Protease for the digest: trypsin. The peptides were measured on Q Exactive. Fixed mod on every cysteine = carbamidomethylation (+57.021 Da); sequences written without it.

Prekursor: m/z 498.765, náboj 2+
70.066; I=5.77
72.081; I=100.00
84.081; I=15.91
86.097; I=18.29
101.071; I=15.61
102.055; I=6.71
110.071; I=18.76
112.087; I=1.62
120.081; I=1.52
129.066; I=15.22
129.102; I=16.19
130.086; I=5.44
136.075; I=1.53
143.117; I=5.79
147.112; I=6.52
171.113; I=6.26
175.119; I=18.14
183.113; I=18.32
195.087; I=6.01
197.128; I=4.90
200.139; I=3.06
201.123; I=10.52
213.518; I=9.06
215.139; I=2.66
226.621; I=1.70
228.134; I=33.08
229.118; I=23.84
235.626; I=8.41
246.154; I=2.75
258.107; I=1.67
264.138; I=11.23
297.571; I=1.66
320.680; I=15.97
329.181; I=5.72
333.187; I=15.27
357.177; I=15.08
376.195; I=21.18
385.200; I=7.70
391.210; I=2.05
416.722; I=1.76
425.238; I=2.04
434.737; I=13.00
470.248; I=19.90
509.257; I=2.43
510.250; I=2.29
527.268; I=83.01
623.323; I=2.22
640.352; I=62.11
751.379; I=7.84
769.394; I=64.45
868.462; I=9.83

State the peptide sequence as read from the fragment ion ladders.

Precursor at m/z 498.765 and 2+, hence neutral mass 995.515 Da.

The y series goes from the C-terminus, and its starting value is water plus a proton (19.018):
y1 175.119: +156.101 = R
y2 246.154: +71.035 = A
y3 333.187: +87.033 = S
y4 470.248: +137.061 = H
y5 527.268: +57.020 = G
y6 640.352: +113.084 = L/I
y7 769.394: +129.042 = E
y8 868.462: +99.068 = V
Subtracting the last y ion from MH+: 128.06 = a gap (could be Q, or A + G, in either order)

The b series is read from the N-terminus and starts from a proton (1.007):
b? 129.066: +128.059 = a gap (could be Q, or A + G, in either order)
b? 228.134: +99.068 = V
b? 357.177: +129.043 = E
b? 751.379: +394.202 = an unread stretch
MH+ less water exceeds the last b ion by 227.13, corresponding to a gap (could be A + R, or L/I + N, or Q + V, in either order)

That gives [gap 128.059]VELGHSAR; these steps do not settle the rest. Mass does not tell L from I, so L stands for either.

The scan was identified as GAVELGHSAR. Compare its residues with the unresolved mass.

128.059 = GA (calculated 128.059)
Calculated mass 995.515 Da; observed 995.515 Da.

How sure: very high, 99%
Labelled peaks: 175.119 y1 | 246.154 y2 | 333.187 y3 | 470.248 y4 | 527.268 y5 | 264.138 y5 2+ | 640.352 y6 | 320.680 y6 2+ | 769.394 y7 | 385.200 y7 2+ | 868.462 y8 | 434.737 y8 2+ | 129.066 b2 | 228.134 b3 | 357.177 b4 | 751.379 b8 | 376.195 b8 2+ | 509.257 y5-H2O | 623.323 y6-NH3 | 101.071 a2 | 200.139 a3 | 329.181 a4 | 143.117 AV-CO internal | 171.113 AV internal | 195.087 GH internal | 201.123 VE-CO internal | 229.118 VE internal | 72.081 imm(V) | 86.097 imm(L/I) | 102.055 imm(E) | 110.071 imm(H) | 112.087 imm(R-NH3)